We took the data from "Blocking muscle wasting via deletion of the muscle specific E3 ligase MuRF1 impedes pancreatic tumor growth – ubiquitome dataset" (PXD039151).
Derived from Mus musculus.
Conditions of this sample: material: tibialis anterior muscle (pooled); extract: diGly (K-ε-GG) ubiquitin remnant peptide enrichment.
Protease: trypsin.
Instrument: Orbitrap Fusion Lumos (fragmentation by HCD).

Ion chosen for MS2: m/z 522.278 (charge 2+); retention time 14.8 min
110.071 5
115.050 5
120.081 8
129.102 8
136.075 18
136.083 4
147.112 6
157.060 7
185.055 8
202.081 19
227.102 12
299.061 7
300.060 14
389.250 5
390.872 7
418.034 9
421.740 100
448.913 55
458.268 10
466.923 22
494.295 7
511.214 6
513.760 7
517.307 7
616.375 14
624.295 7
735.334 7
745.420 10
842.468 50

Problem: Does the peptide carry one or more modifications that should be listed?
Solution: Yes, namely a diglycine remnant of ubiquitin on K7.

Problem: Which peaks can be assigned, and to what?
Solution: 147.11 y1+; 389.25 y2+; 517.31 y3+; 616.38 y4+; 745.42 y5+; 842.47 y6+; 421.74 y6++; 202.08 b2+; 129.10 y1-H2O+; 185.06 b2-NH3+; 513.76 p-NH3++; 227.10 int. PE

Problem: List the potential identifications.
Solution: SNPEVQK(gg)K [99%]

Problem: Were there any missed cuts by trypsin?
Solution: It has none.

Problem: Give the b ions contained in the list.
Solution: b2.

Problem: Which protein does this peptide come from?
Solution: Kelch-like protein 41 (Klhl41, A2AUC9), residues 244 to 251.

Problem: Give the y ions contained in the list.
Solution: y1, y2, y3, y4, y5 and y6.